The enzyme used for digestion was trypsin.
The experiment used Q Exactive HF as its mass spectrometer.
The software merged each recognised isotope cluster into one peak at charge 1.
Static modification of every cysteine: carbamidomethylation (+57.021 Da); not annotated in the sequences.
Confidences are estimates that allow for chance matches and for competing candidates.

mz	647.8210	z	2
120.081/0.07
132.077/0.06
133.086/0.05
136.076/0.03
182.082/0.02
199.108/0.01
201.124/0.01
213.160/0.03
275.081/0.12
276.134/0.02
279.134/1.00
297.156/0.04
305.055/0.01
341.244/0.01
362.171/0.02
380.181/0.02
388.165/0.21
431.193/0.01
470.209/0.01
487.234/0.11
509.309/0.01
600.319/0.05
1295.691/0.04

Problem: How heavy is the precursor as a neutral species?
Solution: Computed: 1293.627 Da. Method: (m/z − 1.00728) × 2.

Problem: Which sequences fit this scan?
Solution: NCIVLIDSTPY [99%]

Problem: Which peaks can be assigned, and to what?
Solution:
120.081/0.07 n/a
132.077/0.06 n/a
133.086/0.05 n/a
136.076/0.03 imm. Y
182.082/0.02 y1
199.108/0.01 internal TP
201.124/0.01 n/a
213.160/0.03 internal IV
275.081/0.12 b2
276.134/0.02 n/a
279.134/1.00 y2
297.156/0.04 n/a
305.055/0.01 n/a
341.244/0.01 n/a
362.171/0.02 y3-18
380.181/0.02 y3
388.165/0.21 b3
431.193/0.01 n/a
470.209/0.01 b4-17
487.234/0.11 b4
509.309/0.01 n/a
600.319/0.05 b5
1295.691/0.04 n/a